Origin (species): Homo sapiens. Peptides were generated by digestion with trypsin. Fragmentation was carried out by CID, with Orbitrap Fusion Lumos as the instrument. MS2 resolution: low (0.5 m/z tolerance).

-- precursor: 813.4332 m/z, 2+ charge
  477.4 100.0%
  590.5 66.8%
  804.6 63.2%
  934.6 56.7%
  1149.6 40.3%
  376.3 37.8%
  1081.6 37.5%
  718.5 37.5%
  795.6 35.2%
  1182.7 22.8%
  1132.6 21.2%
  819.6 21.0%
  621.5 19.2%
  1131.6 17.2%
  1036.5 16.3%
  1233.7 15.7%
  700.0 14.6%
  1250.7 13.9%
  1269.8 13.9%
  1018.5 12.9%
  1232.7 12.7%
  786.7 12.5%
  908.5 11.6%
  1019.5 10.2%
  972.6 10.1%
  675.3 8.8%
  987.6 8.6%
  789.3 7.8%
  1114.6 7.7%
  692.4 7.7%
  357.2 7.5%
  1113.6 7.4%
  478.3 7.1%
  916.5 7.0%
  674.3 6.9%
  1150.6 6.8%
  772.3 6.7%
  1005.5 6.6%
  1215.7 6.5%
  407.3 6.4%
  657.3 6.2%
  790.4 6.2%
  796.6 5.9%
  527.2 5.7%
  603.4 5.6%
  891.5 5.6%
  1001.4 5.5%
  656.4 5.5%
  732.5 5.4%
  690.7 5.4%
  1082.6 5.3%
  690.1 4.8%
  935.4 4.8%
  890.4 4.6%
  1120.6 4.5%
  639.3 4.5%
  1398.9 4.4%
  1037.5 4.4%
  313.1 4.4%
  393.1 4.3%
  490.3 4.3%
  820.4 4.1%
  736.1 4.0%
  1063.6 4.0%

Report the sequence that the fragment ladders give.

Precursor at m/z 813.4332 and 2+, hence neutral mass 1624.852 Da.

Here is the y series, read from the C-terminus and starting from water plus a proton (19.018):
y1 376.3: +357.3 = K(+229.16)
y2 477.4: +101.1 = T
y3 590.5: +113.1 = L/I
y4 718.5: +128.0 = Q
y5 819.6: +101.1 = T
y6 934.6: +115.0 = D
y7 1081.6: +147.0 = F
y8 1182.7: +101.1 = T
y9 1269.8: +87.1 = S
y10 1398.9: +129.1 = E
From the last y ion to the whole peptide (MH+): 227.0 = a gap, perhaps A + R, or L/I + N, or Q + V

b series read N-terminus first; origin at a proton (1.007):
b? 357.2: +356.2 = residues not identified by this step
b? 692.4: +335.2 = residues not identified by this step
b? 908.5: +216.1 = a gap, perhaps D + T, or E + S
b? 1036.5: +128.0 = Q
b? 1149.6: +113.1 = L/I
b? 1250.7: +101.1 = T
MH+ minus water minus the last b ion: 357.1 = K(+229.16)

So far the sequence reads (227.0 Da)ESTFDTQLTK(tmt), with masses in place of the unread parts. Any L could be I.

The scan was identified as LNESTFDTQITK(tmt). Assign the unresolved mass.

The gap of 227.0 is LN, calculated 227.127.
Peptide mass: 1624.851 Da (calculated).

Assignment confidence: confident
Fragment annotation: 376.3 = y1, 477.4 = y2, 590.5 = y3, 718.5 = y4, 819.6 = y5, 934.6 = y6, 1081.6 = y7, 1182.7 = y8, 1269.8 = y9, 1398.9 = y10, 700.0 = y10++, 357.2 = b3, 692.4 = b6, 908.5 = b8, 1036.5 = b9, 1149.6 = b10, 1250.7 = b11, 916.5 = y6-H2O, 1063.6 = y7-H2O, 674.3 = b6-H2O, 675.3 = b6-NH3, 890.4 = b8-H2O, 891.5 = b8-NH3, 1018.5 = b9-H2O, 1131.6 = b10-H2O, 1132.6 = b10-NH3, 1232.7 = b11-H2O, 1233.7 = b11-NH3, 804.6 = p-H2O++, 478.3 = y2 M+1, 820.4 = y5 M+1, 935.4 = y6 M+1, 1037.5 = b9 M+1, 1082.6 = y7 M+1, 1150.6 = b10 M+1